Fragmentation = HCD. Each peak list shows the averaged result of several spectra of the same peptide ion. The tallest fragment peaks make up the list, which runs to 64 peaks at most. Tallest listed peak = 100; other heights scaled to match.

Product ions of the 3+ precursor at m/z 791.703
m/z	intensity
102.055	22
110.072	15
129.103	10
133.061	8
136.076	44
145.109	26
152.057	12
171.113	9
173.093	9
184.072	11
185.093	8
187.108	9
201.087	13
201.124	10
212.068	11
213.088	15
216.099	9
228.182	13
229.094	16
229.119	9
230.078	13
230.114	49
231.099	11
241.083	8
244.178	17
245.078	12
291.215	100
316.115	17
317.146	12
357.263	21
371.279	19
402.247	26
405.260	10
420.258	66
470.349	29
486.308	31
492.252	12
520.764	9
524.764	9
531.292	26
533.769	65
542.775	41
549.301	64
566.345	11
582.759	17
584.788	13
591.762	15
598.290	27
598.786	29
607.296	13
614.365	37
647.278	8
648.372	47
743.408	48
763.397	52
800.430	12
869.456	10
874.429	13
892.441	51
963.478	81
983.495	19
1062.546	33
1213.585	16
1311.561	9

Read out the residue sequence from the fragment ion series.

Precursor at m/z 791.703 and 3+, hence neutral mass 2372.087 Da.

The y-ion series, read from the C-terminus, with a start of 19.018 (water plus a proton):
y1 291.215: +272.197 = K(+144.10)
y2 420.258: +129.043 = E
y3 549.301: +129.043 = E
y4 648.372: +99.071 = V
y5 763.397: +115.025 = D
y6 892.441: +129.044 = E
y7 963.478: +71.037 = A
y8 1062.546: +99.068 = V
End of the y ladder to MH+: 1310.55 = a gap, not read here

b-ion ladder, read starting at the N-terminus, from a single proton (1.007):
b1 244.178: +243.171 = V with the terminal +144.10
b2 357.263: +113.085 = L/I
b3 486.308: +129.045 = E
b4 614.365: +128.057 = Q
b5 743.408: +129.043 = E
b6 800.430: +57.022 = G
b? 1311.561: +511.131 = a gap, not read here

From these steps alone: (+144.10)-VLEQEG<gap 511.131>VAEDVEEK(+144.10). L stands for leucine or isoleucine, which have the same mass.

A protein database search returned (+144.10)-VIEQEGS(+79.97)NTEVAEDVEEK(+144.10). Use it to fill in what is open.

511.131: S(+79.97)NTE, 511.132 by calculation
The whole peptide comes to 2372.088 Da, against 2372.087 measured.

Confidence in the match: 0.98
Peaks accounted for:
  102.055 immonium E
  145.109 whole tag
  171.113 internal VA
  173.093 internal AE-CO
  201.087 internal AE
  201.124 internal EV-CO
  213.088 internal TE-H2O
  216.099 internal NT
  229.119 internal EV
  231.099 internal TE
  244.178 b1
  245.078 internal ED
  291.215 y1
  316.115 internal AED
  357.263 b2
  402.247 y2-H2O
  420.258 y2
  486.308 b3
  531.292 y3-H2O
  549.301 y3
  614.365 b4
  648.372 y4
  743.408 b5
  763.397 y5
  800.430 b6
  869.456 b7-H3PO4
  874.429 y6-H2O
  892.441 y6
  963.478 y7
  983.495 b8-H3PO4
  1062.546 y8
  1213.585 b10-H3PO4
  1311.561 b10